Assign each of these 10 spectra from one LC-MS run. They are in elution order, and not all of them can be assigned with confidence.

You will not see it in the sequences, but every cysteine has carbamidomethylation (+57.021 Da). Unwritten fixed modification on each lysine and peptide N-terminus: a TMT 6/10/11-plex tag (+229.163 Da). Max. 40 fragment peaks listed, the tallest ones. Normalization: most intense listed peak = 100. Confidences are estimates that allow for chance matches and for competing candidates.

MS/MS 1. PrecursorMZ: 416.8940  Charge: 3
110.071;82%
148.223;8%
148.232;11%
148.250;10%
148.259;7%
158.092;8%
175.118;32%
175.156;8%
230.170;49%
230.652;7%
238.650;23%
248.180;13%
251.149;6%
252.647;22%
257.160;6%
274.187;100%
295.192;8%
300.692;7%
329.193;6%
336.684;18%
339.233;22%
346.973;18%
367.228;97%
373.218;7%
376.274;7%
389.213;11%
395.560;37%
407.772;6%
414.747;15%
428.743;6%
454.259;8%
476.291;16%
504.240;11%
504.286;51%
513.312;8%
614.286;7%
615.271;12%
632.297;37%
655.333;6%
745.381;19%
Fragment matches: 175.12 y(1) | 274.19 y(2) | 389.21 y(3) | 504.24 y(4) | 632.30 y(5) | 745.38 y(6) | 367.23 b(1) | 504.29 b(2) | 252.65 b(2)^2 | 373.22 b(4)^2 | 158.09 y(1)-NH3 | 257.16 y(2)-NH3 | 614.29 y(5)-H2O | 615.27 y(5)-NH3 | 339.23 a(1) | 476.29 a(2) | 251.15 internal HL | 110.07 imm H | 230.17 whole tag
Assignment: HHLQDDVR (prob. 99%)
Calculated mass: 1247.6574 Da; Source protein: Prostaglandin E synthase 2 (PTGES2, A0ABI7YMH3); Order not shown by the fragments: none

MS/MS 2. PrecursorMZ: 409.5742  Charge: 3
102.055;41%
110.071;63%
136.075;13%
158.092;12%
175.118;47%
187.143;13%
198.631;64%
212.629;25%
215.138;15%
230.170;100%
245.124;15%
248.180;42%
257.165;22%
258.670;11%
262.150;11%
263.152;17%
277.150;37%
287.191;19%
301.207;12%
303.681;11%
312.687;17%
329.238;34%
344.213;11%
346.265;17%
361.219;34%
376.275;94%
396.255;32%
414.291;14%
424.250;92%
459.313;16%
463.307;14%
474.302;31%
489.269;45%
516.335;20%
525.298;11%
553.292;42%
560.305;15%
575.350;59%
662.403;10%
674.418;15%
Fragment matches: 175.12 y(1) | 262.15 y(2) | 361.22 y(3) | 474.30 y(4) | 575.35 y(5) | 674.42 y(6) | 287.19 b(1) | 424.25 b(2) | 212.63 b(2)^2 | 553.29 b(3) | 277.15 b(3)^2 | 158.09 y(1)-NH3 | 245.12 y(2)-NH3 | 396.26 a(2) | 525.30 a(3) | 187.14 internal TL-CO | 215.14 internal TL | 102.06 imm E | 110.07 imm H | 230.17 whole tag
Assignment: GHEVTLVSR (prob. 99%)
Calculated mass: 1225.6982 Da; Source protein: Short chain dehydrogenase/reductase family 39U member 1 (SDR39U1, A0ABI7Y8B1); Order not shown by the fragments: none

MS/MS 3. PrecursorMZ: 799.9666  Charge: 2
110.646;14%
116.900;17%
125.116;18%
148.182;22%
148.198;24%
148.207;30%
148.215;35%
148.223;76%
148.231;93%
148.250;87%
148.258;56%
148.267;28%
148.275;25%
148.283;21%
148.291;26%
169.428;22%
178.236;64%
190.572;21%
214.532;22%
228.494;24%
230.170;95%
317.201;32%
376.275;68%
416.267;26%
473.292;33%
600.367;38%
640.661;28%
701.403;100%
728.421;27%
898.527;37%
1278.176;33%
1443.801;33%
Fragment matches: 376.28 y(1) | 600.37 y(3) | 728.42 y(4) | 898.53 y(6) | 317.20 b(1) | 416.27 b(2) | 473.29 b(3) | 701.40 b(5) | 230.17 whole tag
Assignment: SVGIDVAQSHK (prob. 99%)
Calculated mass: 1597.9194 Da; Source protein: Dehydrogenase/reductase 7 (DHRS7, A0ABI7ZCS0); Order not shown by the fragments: I4-D5, V6-A7, S9-H10

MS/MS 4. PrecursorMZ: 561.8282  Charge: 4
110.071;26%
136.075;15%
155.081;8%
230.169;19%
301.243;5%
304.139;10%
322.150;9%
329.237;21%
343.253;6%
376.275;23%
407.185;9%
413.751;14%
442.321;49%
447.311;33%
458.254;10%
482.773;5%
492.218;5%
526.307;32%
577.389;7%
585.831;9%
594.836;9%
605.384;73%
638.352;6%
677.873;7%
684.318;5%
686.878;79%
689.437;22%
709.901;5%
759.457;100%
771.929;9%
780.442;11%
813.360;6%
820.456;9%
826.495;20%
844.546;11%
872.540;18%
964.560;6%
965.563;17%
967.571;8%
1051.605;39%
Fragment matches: 376.28 y(1) | 447.31 y(2) | 689.44 y(4) | 826.50 y(5) | 413.75 y(5)^2 | 1051.61 y(7) | 526.31 y(7)^2 | 594.84 y(8)^2 | 638.35 y(9)^2 | 686.88 y(10)^2 | 458.25 y(10)^3 | 771.93 y(12)^2 | 820.46 y(13)^2 | 329.24 b(1) | 442.32 b(2) | 605.38 b(3) | 759.46 b(5) | 872.54 b(6) | 709.90 b(11)^2 | 585.83 y(8)-H2O^2 | 677.87 y(10)-H2O^2 | 301.24 a(1) | 577.39 a(3) | 844.55 a(6) | 155.08 internal PG | 304.14 internal PSH-H2O | 322.15 internal PSH | 492.22 internal PQHE | 684.32 internal PSHPQH | 110.07 imm H | 136.08 imm Y | 230.17 whole tag
Assignment: VIYPGLPSHPQHELAK (prob. 99%)
Calculated mass: 2243.2832 Da; Source protein: Cystathionine gamma-lyase (CTH, A0ABI7Y2U1); Order not shown by the fragments: P10-Q11, E13-L14

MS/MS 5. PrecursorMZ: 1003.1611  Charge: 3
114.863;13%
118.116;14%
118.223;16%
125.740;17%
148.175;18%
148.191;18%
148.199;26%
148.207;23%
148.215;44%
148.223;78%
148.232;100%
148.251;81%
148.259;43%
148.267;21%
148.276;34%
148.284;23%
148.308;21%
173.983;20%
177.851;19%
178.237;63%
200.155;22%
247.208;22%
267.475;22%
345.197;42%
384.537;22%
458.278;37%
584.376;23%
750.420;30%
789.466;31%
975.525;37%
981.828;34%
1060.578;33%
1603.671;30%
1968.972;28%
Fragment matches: 789.47 y(5) | 1060.58 y(8) | 345.20 b(1) | 458.28 b(2) | 981.83 parent-CH4SO^3
Assignment: DLPSQGSYTLM[Oxidation]QDHEGDVDQGLK (prob. 60%) or none of these (prob. 40%)

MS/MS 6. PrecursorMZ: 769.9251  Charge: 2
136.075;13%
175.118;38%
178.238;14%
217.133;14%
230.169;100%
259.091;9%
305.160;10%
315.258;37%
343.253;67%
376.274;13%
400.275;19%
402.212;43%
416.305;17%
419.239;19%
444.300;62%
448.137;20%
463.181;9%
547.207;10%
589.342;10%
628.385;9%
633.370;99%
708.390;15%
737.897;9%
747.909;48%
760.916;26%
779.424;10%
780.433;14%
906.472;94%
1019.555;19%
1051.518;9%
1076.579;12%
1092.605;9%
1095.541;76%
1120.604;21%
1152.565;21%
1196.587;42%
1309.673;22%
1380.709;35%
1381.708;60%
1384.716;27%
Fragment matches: 175.12 y(1) | 419.24 y(3) | 633.37 y(5) | 1095.54 y(9) | 1196.59 y(10) | 343.25 b(1) | 444.30 b(2) | 628.39 b(4) | 906.47 b(6) | 1019.56 b(7) | 1120.60 b(8) | 305.16 y(2)-NH3 | 402.21 y(3)-NH3 | 315.26 a(1) | 416.31 a(2) | 1092.61 a(8) | 760.92 parent-H2O^2 | 463.18 internal PSYD | 136.08 imm Y | 230.17 whole tag
Assignment: LTPSYDLTPFR (prob. 99%)
Calculated mass: 1537.8343 Da; Source protein: FAD dependent oxidoreductase domain-containing protein (PIPOX, A0ABI8ALK1); Order not shown by the fragments: P3-S4, Y5-D6, P9-F10

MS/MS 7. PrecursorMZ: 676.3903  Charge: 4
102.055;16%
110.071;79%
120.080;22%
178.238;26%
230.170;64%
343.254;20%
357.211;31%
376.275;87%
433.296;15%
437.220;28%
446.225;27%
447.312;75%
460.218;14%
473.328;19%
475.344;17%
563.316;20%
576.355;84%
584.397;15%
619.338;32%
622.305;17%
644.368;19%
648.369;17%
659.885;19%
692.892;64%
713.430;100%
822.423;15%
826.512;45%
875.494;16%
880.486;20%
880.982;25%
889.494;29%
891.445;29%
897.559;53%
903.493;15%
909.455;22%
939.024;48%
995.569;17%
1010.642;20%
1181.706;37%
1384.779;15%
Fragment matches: 376.28 y(1) | 447.31 y(2) | 576.36 y(3) | 357.21 y(4)^2 | 644.37 y(9)^2 | 1384.78 y(10) | 692.89 y(10)^2 | 903.49 y(14)^2 | 343.25 b(1) | 584.40 b(3) | 897.56 b(6) | 1010.64 b(7) | 1181.71 b(9) | 659.89 b(10)^2 | 889.49 b(14)^2 | 939.02 b(15)^2 | 995.57 b(16)^2 | 880.49 b(14)-H2O^2 | 880.98 b(14)-NH3^2 | 460.22 internal PFSQ | 102.06 imm E | 110.07 imm H | 120.08 imm F | 230.17 whole tag
Assignment: ILQEIALGNHPFSQVLHEAK (prob. 99%)
Calculated mass: 2701.5321 Da; Source protein: NADH-ubiquinone oxidoreductase 75 kDa subunit, mitochondrial (NDUFS1, A0ABI7ZB33); Order not shown by the fragments: L2-Q3, E4-A6, G8-N9, F12-Q14

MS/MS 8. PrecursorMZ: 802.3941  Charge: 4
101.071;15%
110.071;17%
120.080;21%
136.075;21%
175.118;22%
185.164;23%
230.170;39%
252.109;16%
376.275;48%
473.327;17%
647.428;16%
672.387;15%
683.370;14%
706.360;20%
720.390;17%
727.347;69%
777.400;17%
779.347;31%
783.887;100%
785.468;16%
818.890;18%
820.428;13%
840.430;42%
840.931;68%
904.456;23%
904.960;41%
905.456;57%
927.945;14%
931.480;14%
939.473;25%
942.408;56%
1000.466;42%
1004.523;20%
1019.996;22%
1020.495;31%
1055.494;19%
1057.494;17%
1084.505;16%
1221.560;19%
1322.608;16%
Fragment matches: 175.12 y(1) | 779.35 y(7) | 942.41 y(8) | 1055.49 y(9) | 727.35 b(11)^2 | 783.89 b(12)^2 | 840.43 b(13)^2 | 904.46 b(14)^2 | 1020.00 b(16)^2 | 1221.56 b(8)-NH3 | 101.07 imm Q | 110.07 imm H | 136.08 imm Y | 230.17 whole tag | 840.93 b(13)^2 M+1 | 904.96 b(14)^2 M+1 | 905.46 b(14)^2 M+2 | 1020.50 b(16)^2 M+1
Assignment: HDDRLNEESGALLQCALLYTSCAGQR (prob. 90%)
Calculated mass: 3205.5447 Da; Source protein: SEC24 homolog C, COPII coat complex component (SEC24C, A0ABI7ZV11); Order not shown by the fragments: H1-A11, C15-A16, T20-Q25

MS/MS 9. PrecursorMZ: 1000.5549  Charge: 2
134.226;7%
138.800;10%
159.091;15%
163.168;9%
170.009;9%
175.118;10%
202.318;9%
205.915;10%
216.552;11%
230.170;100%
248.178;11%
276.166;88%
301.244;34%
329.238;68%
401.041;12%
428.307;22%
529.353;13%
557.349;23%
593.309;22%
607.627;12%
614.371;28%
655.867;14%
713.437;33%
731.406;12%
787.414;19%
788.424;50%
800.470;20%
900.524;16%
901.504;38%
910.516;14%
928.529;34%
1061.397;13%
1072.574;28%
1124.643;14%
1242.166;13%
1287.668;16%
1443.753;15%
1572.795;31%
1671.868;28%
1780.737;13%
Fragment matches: 175.12 y(1) | 276.17 y(2) | 1072.57 y(9) | 1287.67 y(11) | 1443.75 y(13) | 1572.80 y(14) | 1671.87 y(15) | 329.24 b(1) | 428.31 b(2) | 557.35 b(3) | 614.37 b(4) | 713.44 b(5) | 800.47 b(6) | 928.53 b(7) | 1124.64 b(9) | 910.52 b(7)-H2O | 301.24 a(1) | 529.35 a(3) | 159.09 imm W | 230.17 whole tag
Assignment: VVEGVSQPVWLVSDTR (prob. 99%)
Calculated mass: 1999.0941 Da; Source protein: Phosphomevalonate kinase (PMVK, A0ABI7YYI8); Order not shown by the fragments: P8-V9, W10-D14

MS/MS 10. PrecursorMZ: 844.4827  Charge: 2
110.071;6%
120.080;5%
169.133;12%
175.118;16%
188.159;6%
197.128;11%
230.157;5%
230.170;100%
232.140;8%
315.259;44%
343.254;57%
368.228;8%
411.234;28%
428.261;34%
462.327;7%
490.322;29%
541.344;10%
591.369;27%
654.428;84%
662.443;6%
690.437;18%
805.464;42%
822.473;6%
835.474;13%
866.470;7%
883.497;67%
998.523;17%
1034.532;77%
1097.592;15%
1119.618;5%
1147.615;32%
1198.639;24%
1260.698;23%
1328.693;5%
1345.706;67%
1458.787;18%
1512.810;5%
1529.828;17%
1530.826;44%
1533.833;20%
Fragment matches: 175.12 y(1) | 232.14 y(2) | 428.26 y(4) | 541.34 y(5) | 654.43 y(6) | 883.50 y(8) | 998.52 y(9) | 1097.59 y(10) | 1198.64 y(11) | 1345.71 y(12) | 343.25 b(1) | 490.32 b(2) | 591.37 b(3) | 690.44 b(4) | 805.46 b(5) | 1034.53 b(7) | 1147.62 b(8) | 1260.70 b(9) | 411.23 y(4)-NH3 | 866.47 y(8)-NH3 | 1328.69 y(12)-NH3 | 315.26 a(1) | 462.33 a(2) | 662.44 a(4) | 1119.62 a(8) | 835.47 parent-H2O^2 | 169.13 internal PV-CO | 197.13 internal PV | 120.08 imm F | 230.17 whole tag
Assignment: IFTVDNDLLPVGR (prob. 99%)
Calculated mass: 1686.9508 Da; Source protein: Complement C3 (C3, A0ABI8ASK7); Order not shown by the fragments: N6-D7, P10-V11

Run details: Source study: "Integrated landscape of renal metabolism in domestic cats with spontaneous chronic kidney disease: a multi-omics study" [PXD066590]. Material from Felis catus was analysed. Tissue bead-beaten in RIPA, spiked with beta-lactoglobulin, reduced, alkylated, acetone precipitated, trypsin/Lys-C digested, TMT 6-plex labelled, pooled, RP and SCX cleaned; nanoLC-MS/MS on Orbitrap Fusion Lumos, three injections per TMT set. Sample details: material: kidney cortex. The proteins were cleaved with trypsin. The peptides were measured on Orbitrap Fusion Lumos.